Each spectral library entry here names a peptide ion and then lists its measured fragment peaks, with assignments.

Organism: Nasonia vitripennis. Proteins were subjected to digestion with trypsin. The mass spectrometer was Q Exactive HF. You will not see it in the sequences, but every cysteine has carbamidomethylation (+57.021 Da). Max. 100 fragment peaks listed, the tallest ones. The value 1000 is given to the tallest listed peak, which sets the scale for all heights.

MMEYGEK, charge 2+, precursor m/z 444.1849
70.066	301
72.081	228
73.047	62
74.061	91
84.045	102 <imm. E-H2O>
84.081	418 <imm. K-NH3>
86.097	792
87.056	51
88.040	75
91.058	84
101.071	100
102.055	112 <imm. E>
104.053	819 <imm. M>
110.072	81
113.071	43
115.087	41
120.081	64
129.065	36
129.102	1000 <y1-H2O+>
130.086	163 <y1-NH3+>
136.076	113 <imm. Y>
141.066	167
147.113	370 <y1+>
149.045	42
157.097	57
157.133	73
158.092	43
159.076	220
159.112	48
161.074	35
167.056	73
169.133	100
175.119	182
184.071	60
185.055	44
185.091	57
185.128	65
185.165	71
186.087	45
187.071	276
187.090	425
187.143	57
189.070	49
190.072	77
197.128	90
200.139	38
202.082	80
215.138	86
218.149	33
223.108	36
225.657	33
228.170	33
230.077	75
235.094	269 <a2+>
237.123	307
240.133	45
244.093	65
244.166	39
244.627	78
246.181	39
258.144	55 <y2-H2O+>
260.197	72
261.090	45
262.151	119
263.088	80 <b2+>
265.118	66
276.157	38 <y2+>
300.155	64
310.213	34
319.684	33
328.708	167
333.177	152 <y3+>
341.017	57
342.685	38
349.183	43
350.135	51 <int. EYG>
355.068	57
359.028	479
361.219	62
372.260	62
420.183	46
459.739	51
460.289	181
477.242	58
488.246	312
496.240	214 <y4+>
532.793	40
559.359	62
564.290	34
584.337	33
589.293	136
607.270	85 <y5-H2O+>
624.308	166
625.284	252 <y5+>
629.315	43
656.419	181
702.372	48
726.374	52
756.321	137 <y6+>
757.339	48
Confidence: 99%

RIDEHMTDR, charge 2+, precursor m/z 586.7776
84.081	496
101.107	58
102.055	29 <imm. E>
107.712	29
110.071	111 <imm. H>
112.087	57 <imm. R-NH3>
113.071	36
115.086	29
129.102	1000
129.113	55 <a1+>
130.085	114
146.754	34
147.112	284
157.108	50 <y1-H2O+>
159.112	34
166.061	39
175.119	801 <y1+>
183.150	51
197.164	57
220.107	43
224.175	40
237.133	195
242.184	52
244.164	159
246.180	229
272.171	290
302.502	33
326.164	31 <b5++>
341.253	84
352.161	49
368.195	31 <b3-NH3+>
385.219	414 <b3+>
514.260	118 <b4+>
537.760	157
557.254	93
564.765	34
569.241	34
569.763	38
577.767	162 <p-H2O++>
578.263	657 <p-NH3++>
578.755	317
651.317	35 <b5+>
659.289	137 <y5+>
687.323	34
704.345	78
709.350	101
782.362	46 <b6+>
788.328	242 <y6+>
822.429	51
833.390	188
869.441	115
899.477	57
903.358	40 <y7+>
928.470	144
932.470	487
937.458	289
998.437	358 <b8+>
1015.457	45
1016.450	142 <y8+>
1027.539	52
1045.554	259
1113.497	54
Confidence: 99%

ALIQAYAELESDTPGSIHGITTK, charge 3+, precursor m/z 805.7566
169.133	135
173.128	139
175.119	214
185.128	547 <b2+>
185.164	169
186.123	397
187.144	151
197.127	126
199.179	109
200.102	108
201.086	126
201.123	226
214.118	277
215.139	201
225.122	125
226.118	166
227.173	107
235.107	134
242.149	523
243.133	117
276.701	126
297.155	311
298.211	152 <b3+>
311.170	117
313.185	141 <int. IQA>
315.166	165
339.164	136
349.208	226 <y3+>
366.129	158
410.239	129
417.176	106
443.263	276
471.772	117
503.290	112
505.786	217 <y10++>
519.314	226 <y5+>
545.264	155
574.331	142
656.375	264 <y6+>
657.363	139
662.347	111
664.312	105
703.383	177
704.375	132
717.359	175
721.333	237
777.392	370
787.377	316
792.352	220
800.400	121
803.436	108
827.456	157
842.918	117 <y16++>
843.428	150 <b8-NH3+>
878.435	196 <y17++>
879.427	112
880.466	183
881.440	119
884.496	168
885.479	166
912.446	222
913.469	218
917.469	159
919.960	184
920.471	250
935.426	127
942.544	391
957.505	123
958.517	137
959.503	114
959.983	172 <y18++>
968.458	109 <b19-H2O++>
969.494	154
993.533	166 <y10-NH3+>
993.995	216
995.496	273 <y19++>
1010.560	1000 <y10+>
1018.517	199
1050.534	161 <y20-H2O++>
1051.012	197 <y20-NH3++>
1059.526	131 <y20++>
1060.006	129
1060.529	157
1071.544	121
1072.060	108
1080.563	114
1094.564	148 <y11-NH3+>
1098.544	153
1100.559	136
1108.493	131
1111.608	242 <y11+>
1205.567	147
1210.583	112
1226.632	135 <y12+>
1281.731	130
1295.668	108 <y13-H2O+>
1313.673	371 <y13+>
1368.741	153
1442.710	244 <y14+>
1555.781	117 <y15+>
Confidence: 90%